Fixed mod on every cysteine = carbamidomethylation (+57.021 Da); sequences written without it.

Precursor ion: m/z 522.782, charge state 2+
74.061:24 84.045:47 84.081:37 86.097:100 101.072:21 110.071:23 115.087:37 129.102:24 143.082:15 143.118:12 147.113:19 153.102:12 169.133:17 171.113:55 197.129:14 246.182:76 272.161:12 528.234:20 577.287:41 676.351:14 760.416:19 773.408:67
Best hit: LGTPVSEDVK
Assignment confidence: likely
Other candidates: LGTPVTDDVK, unlikely
Another sequence also explains some of the peaks.
Observed mass: 1043.549 Da
Peak assignments, taking the likeliest candidate: imm. T (74.061), imm. E-H2O (84.045), imm. K-NH3 (84.081), imm. L/I (86.097), y1-H2O (129.102), a2 (143.118), y1 (147.113), b2-H2O (153.102), int PV-CO (169.133), b2 (171.113), int PV (197.129), y2 (246.182), b3 (272.161), int PVSED (528.234), y5 (577.287), y6 (676.351), y7 (773.408)

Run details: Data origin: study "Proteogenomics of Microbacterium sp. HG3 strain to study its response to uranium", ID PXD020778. Material from Microbacterium sp. was analysed. Experimental condition: strain: HG3. The digesting enzyme was trypsin. Source instrument: Q Exactive HF.